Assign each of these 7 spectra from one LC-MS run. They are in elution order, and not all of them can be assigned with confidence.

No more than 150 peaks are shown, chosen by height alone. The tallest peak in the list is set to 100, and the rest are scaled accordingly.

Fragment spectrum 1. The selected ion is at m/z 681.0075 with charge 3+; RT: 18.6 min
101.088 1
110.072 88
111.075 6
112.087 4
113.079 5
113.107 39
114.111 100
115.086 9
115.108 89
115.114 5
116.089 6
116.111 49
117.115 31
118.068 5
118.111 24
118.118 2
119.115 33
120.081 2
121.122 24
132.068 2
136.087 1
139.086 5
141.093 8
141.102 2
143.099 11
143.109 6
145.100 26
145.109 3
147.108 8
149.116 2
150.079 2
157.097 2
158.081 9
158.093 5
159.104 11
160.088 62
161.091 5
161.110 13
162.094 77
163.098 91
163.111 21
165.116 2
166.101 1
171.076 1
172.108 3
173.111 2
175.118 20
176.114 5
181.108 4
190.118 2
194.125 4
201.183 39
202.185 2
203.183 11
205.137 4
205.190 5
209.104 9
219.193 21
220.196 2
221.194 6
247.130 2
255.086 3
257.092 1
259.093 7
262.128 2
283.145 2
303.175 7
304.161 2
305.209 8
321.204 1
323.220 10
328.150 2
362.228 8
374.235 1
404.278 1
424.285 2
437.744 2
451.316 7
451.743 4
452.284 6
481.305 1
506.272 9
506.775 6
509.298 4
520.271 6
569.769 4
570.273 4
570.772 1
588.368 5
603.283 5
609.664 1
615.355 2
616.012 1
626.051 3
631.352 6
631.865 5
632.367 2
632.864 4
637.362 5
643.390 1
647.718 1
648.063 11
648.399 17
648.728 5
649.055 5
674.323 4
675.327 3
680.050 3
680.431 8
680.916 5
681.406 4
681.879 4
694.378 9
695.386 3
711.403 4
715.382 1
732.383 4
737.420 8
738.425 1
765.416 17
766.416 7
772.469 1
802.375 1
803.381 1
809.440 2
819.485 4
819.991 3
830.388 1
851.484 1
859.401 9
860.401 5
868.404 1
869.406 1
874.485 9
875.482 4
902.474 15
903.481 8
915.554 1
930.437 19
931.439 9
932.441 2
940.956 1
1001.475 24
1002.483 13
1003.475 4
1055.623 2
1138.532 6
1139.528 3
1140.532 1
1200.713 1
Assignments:
175.118  y1 +R
303.175  y3 +AG
603.283  y6 +GNE
674.323  y7 +A
802.375  y8 +Q
859.401  y9 +G
930.437  y10 +A
1001.475  y11 +A
1138.532  y12 +H
569.769  y12++
452.284  b1 +[iTRAQ8plex]-F
509.298  b2 +G
637.362  b3 +Q
694.378  b4 +G
765.416  b5 +A
902.474  b6 +H
451.743  b6++
520.271  b7++ +H
158.093  y1-NH3
424.285  a1
481.305  a2
737.420  a5
874.485  a6
110.072  H immonium
112.087  R-NH3 immonium
113.107  reporter ion
114.111  reporter ion
115.108  reporter ion
115.114  reporter ion
116.111  reporter ion
117.115  reporter ion
118.111  reporter ion
118.118  reporter ion
119.115  reporter ion
121.122  reporter ion
111.075  H immonium 13C
570.273  y12++ 13C
570.772  y12++ 13C2
675.327  y7 13C
695.386  b4 13C
738.425  a5 13C
766.416  b5 13C
803.381  y8 13C
860.401  y9 13C
875.482  a6 13C
903.481  b6 13C
931.439  y10 13C
932.441  y10 13C2
1002.483  y11 13C
1139.528  y12 13C
1140.532  y12 13C2
Sequence: [iTRAQ8plex]-FGQGAHHAAGQAGNEAGR isolated at M+1
Conf.: very high, 99%
Lower-ranked matches: n/a
Calculated mass: 2038.9988 Da

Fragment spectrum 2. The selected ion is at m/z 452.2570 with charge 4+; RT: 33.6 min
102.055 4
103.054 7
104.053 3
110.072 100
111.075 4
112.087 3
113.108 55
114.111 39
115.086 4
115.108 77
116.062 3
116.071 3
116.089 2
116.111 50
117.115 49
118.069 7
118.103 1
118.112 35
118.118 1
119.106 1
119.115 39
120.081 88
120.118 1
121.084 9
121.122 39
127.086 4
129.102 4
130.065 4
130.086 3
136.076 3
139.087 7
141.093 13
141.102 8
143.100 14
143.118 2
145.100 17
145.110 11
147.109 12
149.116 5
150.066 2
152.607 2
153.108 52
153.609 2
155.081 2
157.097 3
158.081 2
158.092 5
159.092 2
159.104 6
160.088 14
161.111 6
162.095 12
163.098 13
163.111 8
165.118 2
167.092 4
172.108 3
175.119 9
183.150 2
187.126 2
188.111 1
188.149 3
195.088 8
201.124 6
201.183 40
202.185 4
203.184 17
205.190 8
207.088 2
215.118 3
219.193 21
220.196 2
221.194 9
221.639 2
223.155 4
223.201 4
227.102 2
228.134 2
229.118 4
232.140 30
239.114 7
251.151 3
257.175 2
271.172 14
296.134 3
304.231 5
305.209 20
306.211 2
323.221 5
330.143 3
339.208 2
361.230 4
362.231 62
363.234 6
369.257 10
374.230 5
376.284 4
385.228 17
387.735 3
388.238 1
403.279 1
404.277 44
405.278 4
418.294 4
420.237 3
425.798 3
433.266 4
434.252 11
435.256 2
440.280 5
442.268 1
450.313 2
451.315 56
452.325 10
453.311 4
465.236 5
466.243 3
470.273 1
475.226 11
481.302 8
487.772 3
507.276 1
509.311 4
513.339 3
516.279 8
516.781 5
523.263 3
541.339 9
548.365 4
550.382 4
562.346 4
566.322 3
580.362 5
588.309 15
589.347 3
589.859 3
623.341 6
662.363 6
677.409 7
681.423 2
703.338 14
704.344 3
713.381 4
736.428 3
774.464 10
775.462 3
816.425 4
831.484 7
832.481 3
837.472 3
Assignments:
580.362  y2 +EK[iTRAQ8plex]
677.409  y3 +P
339.208  y3++
774.464  y4 +P
387.735  y4++
831.484  y5 +G
362.231  b1 +[iTRAQ8plex]-G
566.322  b3 +FG
623.341  b4 +G
736.428  b5 +I
837.472  b6 +T
487.772  b7++ +H
516.279  b8++ +G
562.346  y2-H2O
713.381  y11-H2O++
507.276  b8-H2O++
481.302  a2
228.134  internal GGI
296.134  internal THG
102.055  E immonium
110.072  H immonium
305.209  cleaved tag
113.108  reporter ion
114.111  reporter ion
115.108  reporter ion
116.111  reporter ion
117.115  reporter ion
118.103  reporter ion
118.112  reporter ion
118.118  reporter ion
119.106  reporter ion
119.115  reporter ion
120.118  reporter ion
121.122  reporter ion
111.075  H immonium 13C
306.211  cleaved tag 13C
363.234  b1 13C
388.238  y4++ 13C
516.781  b8++ 13C
775.462  y4 13C
832.481  y5 13C
Sequence: [iTRAQ8plex]-GFGGITHGPPEK[iTRAQ8plex] isolated at M+1
Conf.: very high, 99%
Lower-ranked matches: n/a
Calculated mass: 1804.0093 Da

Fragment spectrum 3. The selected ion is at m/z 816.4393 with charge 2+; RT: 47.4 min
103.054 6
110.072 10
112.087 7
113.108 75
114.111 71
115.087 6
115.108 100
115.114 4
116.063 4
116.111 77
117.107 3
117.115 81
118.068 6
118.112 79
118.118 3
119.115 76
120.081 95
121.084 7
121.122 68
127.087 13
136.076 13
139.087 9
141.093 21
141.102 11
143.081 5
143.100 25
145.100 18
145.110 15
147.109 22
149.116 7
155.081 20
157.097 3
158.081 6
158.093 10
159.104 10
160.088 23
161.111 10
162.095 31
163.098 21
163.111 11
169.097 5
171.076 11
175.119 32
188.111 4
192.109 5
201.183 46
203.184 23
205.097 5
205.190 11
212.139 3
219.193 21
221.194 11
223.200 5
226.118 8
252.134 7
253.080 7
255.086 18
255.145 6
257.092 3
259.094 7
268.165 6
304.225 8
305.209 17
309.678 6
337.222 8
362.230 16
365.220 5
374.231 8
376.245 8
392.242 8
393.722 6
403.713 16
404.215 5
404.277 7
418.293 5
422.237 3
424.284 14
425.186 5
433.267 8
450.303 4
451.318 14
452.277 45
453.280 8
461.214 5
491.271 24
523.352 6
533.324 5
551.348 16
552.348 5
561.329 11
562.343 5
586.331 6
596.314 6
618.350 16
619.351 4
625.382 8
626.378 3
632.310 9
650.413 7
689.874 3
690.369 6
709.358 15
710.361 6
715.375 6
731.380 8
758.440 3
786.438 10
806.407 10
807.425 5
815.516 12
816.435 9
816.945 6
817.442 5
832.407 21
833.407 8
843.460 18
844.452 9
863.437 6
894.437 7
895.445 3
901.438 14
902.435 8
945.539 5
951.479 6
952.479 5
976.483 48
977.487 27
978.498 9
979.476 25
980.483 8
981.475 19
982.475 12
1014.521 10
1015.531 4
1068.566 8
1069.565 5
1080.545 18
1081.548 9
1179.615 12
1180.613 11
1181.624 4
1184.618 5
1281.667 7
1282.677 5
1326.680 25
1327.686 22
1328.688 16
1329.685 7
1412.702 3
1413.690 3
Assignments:
175.119  y1 +R
632.310  y6
731.380  y7 +V
894.437  y8 +Y
981.475  y9 +S
1080.545  y10 +V
1179.615  y11 +V
452.277  b1 +[iTRAQ8plex]-F
551.348  b2 +V
650.413  b3 +V
158.093  y1-NH3
424.284  a1
523.352  a2
807.425  precursor-NH3++
112.087  R-NH3 immonium
136.076  Y immonium
113.108  reporter ion
114.111  reporter ion
115.108  reporter ion
115.114  reporter ion
116.111  reporter ion
117.107  reporter ion
117.115  reporter ion
118.112  reporter ion
118.118  reporter ion
119.115  reporter ion
121.122  reporter ion
453.280  b1 13C
552.348  b2 13C
895.445  y8 13C
982.475  y9 13C
1081.548  y10 13C
1180.613  y11 13C
1181.624  y11 13C2
Sequence: [iTRAQ8plex]-FVVSYVSAGNQR isolated at M+1
Conf.: high, 90%
Lower-ranked matches: n/a
Calculated mass: 1629.8782 Da

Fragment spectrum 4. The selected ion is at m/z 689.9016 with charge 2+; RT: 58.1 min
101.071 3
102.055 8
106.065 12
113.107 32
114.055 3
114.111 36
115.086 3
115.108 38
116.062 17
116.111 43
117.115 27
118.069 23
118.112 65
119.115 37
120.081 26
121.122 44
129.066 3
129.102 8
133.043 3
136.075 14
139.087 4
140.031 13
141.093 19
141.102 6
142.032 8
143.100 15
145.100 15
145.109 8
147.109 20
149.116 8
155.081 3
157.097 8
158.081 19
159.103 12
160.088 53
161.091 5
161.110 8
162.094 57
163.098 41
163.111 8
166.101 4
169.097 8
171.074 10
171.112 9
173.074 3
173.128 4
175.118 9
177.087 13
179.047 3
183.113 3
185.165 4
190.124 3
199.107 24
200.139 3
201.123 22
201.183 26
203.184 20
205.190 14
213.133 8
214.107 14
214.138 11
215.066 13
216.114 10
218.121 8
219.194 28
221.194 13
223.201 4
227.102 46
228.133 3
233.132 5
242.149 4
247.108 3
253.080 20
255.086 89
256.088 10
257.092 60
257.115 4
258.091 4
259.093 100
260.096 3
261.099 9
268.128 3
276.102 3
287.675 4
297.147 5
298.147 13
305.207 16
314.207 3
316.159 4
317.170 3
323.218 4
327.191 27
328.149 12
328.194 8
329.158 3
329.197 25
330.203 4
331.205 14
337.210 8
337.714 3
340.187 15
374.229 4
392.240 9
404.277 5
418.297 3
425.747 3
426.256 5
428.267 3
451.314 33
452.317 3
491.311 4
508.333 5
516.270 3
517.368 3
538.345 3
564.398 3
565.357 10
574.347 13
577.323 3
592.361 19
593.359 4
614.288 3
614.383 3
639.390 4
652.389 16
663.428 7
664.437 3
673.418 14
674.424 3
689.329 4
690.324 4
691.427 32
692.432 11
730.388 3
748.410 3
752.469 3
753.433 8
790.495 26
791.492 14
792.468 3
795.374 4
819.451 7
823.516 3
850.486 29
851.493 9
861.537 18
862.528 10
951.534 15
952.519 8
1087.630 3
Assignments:
177.087  y2 +SA
516.270  y5 +PEL
392.240  b1 +[iTRAQ8plex]-S
491.311  b2 +V
592.361  b3 +T
790.495  b5 +VV
861.537  b6 +A
1087.630  b8 +PE
574.347  b3-H2O
673.418  b4-H2O
102.055  E immonium
113.107  reporter ion
114.111  reporter ion
115.108  reporter ion
116.111  reporter ion
117.115  reporter ion
118.112  reporter ion
119.115  reporter ion
121.122  reporter ion
593.359  b3 13C
674.424  b4-H2O 13C
791.492  b5 13C
Sequence: [iTRAQ8plex]-SVTVVAPELSA isolated at M+2
Conf.: low, 45%
Lower-ranked matches: other, low, 55%

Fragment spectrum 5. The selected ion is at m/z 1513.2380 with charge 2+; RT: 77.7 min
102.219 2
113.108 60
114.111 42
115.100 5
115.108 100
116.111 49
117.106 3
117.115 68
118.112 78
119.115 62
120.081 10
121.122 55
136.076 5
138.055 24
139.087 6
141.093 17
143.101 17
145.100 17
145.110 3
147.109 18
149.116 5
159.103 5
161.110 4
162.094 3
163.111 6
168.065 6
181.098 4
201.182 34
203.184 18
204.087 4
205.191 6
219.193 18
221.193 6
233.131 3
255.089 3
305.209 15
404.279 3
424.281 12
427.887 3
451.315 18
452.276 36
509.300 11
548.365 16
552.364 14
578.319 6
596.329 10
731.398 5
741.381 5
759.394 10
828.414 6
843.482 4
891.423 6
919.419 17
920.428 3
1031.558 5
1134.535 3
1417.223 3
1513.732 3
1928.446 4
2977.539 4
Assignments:
451.315  y1 +K[iTRAQ8plex]
552.364  y2 +T
843.482  y4 +YQ
1031.558  y6 +ST
452.276  b1 +[iTRAQ8plex]-F
509.300  b2 +G
596.329  b3 +S
759.394  b4 +Y
919.419  b5 +C[Carbamidomethyl]
578.319  b3-H2O
741.381  b4-H2O
424.281  a1
731.398  a4
891.423  a5
136.076  Y immonium
305.209  cleaved tag
113.108  reporter ion
114.111  reporter ion
115.108  reporter ion
116.111  reporter ion
117.106  reporter ion
117.115  reporter ion
118.112  reporter ion
119.115  reporter ion
121.122  reporter ion
920.428  b5 13C
Sequence: [iTRAQ8plex]-FGSYC[Carbamidomethyl]PTTC[Carbamidomethyl]GIADFLSTYQTK[iTRAQ8plex]
Conf.: high, 90%
Lower-ranked matches: n/a
Calculated mass: 3024.4823 Da

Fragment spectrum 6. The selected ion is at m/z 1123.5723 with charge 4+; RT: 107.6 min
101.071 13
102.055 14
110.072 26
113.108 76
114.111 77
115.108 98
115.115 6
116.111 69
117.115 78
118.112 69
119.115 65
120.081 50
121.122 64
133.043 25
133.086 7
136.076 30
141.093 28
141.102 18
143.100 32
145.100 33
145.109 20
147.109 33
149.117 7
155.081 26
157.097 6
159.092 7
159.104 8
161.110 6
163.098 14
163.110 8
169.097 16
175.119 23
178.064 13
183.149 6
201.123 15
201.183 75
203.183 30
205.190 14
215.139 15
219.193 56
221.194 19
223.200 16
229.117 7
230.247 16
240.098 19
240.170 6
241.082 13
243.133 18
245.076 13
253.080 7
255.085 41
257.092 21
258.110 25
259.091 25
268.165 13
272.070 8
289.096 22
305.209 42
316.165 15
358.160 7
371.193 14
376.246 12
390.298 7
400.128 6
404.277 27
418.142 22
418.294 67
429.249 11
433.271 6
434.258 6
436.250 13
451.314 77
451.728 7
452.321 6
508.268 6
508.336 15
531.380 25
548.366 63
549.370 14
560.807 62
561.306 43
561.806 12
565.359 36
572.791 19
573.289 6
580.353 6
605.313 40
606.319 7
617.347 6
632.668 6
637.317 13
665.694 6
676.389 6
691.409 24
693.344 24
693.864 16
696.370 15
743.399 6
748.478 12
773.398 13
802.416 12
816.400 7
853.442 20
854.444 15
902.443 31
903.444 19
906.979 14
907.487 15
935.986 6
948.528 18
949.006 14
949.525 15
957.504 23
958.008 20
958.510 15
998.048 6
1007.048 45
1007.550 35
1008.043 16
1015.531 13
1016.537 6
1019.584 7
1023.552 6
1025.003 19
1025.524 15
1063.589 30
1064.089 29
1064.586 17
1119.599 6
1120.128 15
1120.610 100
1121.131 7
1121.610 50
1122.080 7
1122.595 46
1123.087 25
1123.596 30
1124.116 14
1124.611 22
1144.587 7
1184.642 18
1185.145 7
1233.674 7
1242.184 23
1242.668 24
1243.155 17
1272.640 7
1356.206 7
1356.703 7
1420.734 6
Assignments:
451.314  y1 +K[iTRAQ8plex]
508.336  y2 +G
565.359  y3 +G
853.442  y5 +C[Carbamidomethyl]Q
1023.552  y7 +GL
1120.610  y8 +P
560.807  y8++
1233.674  y9 +L
617.347  y9++
418.294  b1 +[iTRAQ8plex]-I
531.380  b2 +L
691.409  b3 +C[Carbamidomethyl]
696.370  b10++
906.979  b14++
957.504  b15++ +T
1007.048  b16++ +V
1063.589  b17++ +I
1120.128  b18++ +L
1184.642  b19++ +E
1242.184  b20++ +D
1356.206  b22++ +ID
1420.734  b23++ +E
676.389  y4-NH3
949.006  b15-NH3++
998.048  b16-H2O++
390.298  a1
268.165  internal LPG
358.160  internal LED
371.193  internal QEL
101.071  Q immonium
102.055  E immonium
133.043  C(cam) immonium
305.209  cleaved tag
113.108  reporter ion
114.111  reporter ion
115.108  reporter ion
115.115  reporter ion
116.111  reporter ion
117.115  reporter ion
118.112  reporter ion
119.115  reporter ion
121.122  reporter ion
452.321  y1 13C
561.306  y8++ 13C
561.806  y8++ 13C2
854.444  y5 13C
907.487  b14++ 13C
958.008  b15++ 13C
958.510  b15++ 13C2
1007.550  b16++ 13C
1064.089  b17++ 13C
1064.586  b17++ 13C2
1121.610  y8 13C
1185.145  b19++ 13C
1356.703  b22++ 13C
Sequence: [iTRAQ8plex]-ILC[Carbamidomethyl]PGGEGFRPNPITVILEDIDEC[Carbamidomethyl]QELPGLC[Carbamidomethyl]QGGK[iTRAQ8plex] isolated at M+1
Conf.: moderate, 65%
Lower-ranked matches: [iTRAQ8plex]-ILC[Carbamidomethyl]PGGEGFRPNPITVILEDIDEC[Carbamidomethyl]Q[Deamidated]ELPGLC[Carbamidomethyl]QGGK[iTRAQ8plex], very low, 35%
The 1 Da shift has two readings: isotope or deamidation.

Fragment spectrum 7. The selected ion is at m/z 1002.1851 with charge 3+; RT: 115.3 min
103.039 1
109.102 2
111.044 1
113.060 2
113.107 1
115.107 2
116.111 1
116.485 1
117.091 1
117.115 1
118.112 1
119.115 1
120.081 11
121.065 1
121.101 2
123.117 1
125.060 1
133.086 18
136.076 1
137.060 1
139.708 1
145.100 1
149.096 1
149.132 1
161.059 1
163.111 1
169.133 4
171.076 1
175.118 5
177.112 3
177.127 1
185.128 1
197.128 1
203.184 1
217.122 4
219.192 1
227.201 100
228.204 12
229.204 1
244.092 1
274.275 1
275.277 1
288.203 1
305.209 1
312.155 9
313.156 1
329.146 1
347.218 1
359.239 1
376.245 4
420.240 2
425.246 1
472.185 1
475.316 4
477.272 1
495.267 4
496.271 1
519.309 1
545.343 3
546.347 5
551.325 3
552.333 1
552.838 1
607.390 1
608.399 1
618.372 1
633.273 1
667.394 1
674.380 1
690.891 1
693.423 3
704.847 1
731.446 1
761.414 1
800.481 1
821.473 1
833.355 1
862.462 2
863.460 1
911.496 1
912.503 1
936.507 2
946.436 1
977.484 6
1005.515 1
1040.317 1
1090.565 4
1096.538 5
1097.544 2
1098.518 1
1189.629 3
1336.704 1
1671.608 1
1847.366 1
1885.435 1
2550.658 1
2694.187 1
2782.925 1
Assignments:
175.118  y1 +R
288.203  y2 +L
359.239  y3 +A
545.343  y5 +SV
674.380  y6 +E
761.414  y7 +S
862.462  y8 +T
977.484  y9 +D
1090.565  y10 +L
1189.629  y11 +V
1336.704  y12 +F
376.245  b1 +[iTRAQ8plex]-A
475.316  b2 +V
546.347  b3 +A
693.423  b4 +F
821.473  b5 +Q
936.507  b6 +D
1096.538  b7 +C[Carbamidomethyl]
312.155  internal PVD
472.185  internal DC[Carbamidomethyl]PV
305.209  cleaved tag
113.107  reporter ion
115.107  reporter ion
116.111  reporter ion
117.115  reporter ion
118.112  reporter ion
119.115  reporter ion
121.101  reporter ion
313.156  internal PVD 13C
863.460  y8 13C
1097.544  b7 13C
Sequence: [iTRAQ8plex]-AVAFQDC[Carbamidomethyl]PVDLFFVLDTSESVALR isolated at M+1
Conf.: very high, 99%
Lower-ranked matches: n/a
Calculated mass: 3002.5366 Da

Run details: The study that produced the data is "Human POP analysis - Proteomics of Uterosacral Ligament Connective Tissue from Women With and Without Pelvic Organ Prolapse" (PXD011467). Sample source (organism): Homo sapiens. Sample conditions: material: uterosacral ligament connective tissue. The proteins had been digested by trypsin. Spectra were acquired on Q Exactive.